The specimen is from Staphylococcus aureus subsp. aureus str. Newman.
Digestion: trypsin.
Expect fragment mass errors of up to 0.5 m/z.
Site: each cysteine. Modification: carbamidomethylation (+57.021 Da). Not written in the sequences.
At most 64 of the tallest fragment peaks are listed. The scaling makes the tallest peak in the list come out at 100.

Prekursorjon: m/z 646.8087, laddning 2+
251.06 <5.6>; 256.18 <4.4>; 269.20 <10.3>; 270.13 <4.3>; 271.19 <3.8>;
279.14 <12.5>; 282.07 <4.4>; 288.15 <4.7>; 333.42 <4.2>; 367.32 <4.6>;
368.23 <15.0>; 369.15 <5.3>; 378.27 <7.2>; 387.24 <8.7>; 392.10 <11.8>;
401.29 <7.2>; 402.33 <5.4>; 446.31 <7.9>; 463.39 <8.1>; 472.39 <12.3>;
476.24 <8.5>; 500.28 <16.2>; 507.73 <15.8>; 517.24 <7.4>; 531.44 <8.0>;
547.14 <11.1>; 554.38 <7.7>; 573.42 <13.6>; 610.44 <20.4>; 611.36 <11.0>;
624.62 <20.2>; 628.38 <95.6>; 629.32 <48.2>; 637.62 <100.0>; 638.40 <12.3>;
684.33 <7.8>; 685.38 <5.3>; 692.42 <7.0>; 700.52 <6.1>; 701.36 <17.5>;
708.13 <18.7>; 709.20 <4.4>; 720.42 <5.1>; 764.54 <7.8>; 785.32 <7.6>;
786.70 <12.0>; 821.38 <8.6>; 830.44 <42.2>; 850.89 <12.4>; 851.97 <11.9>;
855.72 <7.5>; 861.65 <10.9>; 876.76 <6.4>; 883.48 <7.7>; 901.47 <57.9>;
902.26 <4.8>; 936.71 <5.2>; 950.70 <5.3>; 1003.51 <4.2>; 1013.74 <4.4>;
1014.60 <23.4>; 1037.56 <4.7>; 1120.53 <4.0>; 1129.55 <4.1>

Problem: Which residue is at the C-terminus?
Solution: Lysine (K)

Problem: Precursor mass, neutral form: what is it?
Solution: 1291.603 Da, found by subtracting 1.00728 from the m/z and multiplying the difference by 2.

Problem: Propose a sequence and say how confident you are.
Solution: YDIAEQTSETK(+8.01) - firm, 99%

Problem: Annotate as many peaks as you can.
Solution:
| m/z | ion |
|---|---|
| 256.18 | y2 |
| 472.39 | y4 |
| 573.42 | y5 |
| 701.36 | y6 |
| 830.44 | y7 |
| 901.47 | y8 |
| 1014.60 | y9 |
| 507.73 | y9^2 |
| 1129.55 | y10 |
| 279.14 | b2 |
| 392.10 | b3 |
| 463.39 | b4 |
| 720.42 | b6 |
| 821.38 | b7 |
| 1037.56 | b9 |
| 367.32 | y3-H2O |
| 368.23 | y3-NH3 |
| 684.33 | y6-NH3 |
| 883.48 | y8-H2O |
| 1120.53 | b10-H2O |
| 251.06 | a2 |
| 692.42 | a6 |
| 637.62 | parent-H2O^2 |
| 369.15 | y3-NH3 M+1 |

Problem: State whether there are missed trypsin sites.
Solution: It has none.

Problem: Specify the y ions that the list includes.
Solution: y2, y4, y5, y6, y7, y8, y9 and y10.

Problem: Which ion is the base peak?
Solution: m/z 637.62 is labelled parent-H2O^2, which refers to the whole peptide after loss of water.

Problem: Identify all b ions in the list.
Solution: b2, b3, b4, b6, b7 and b9.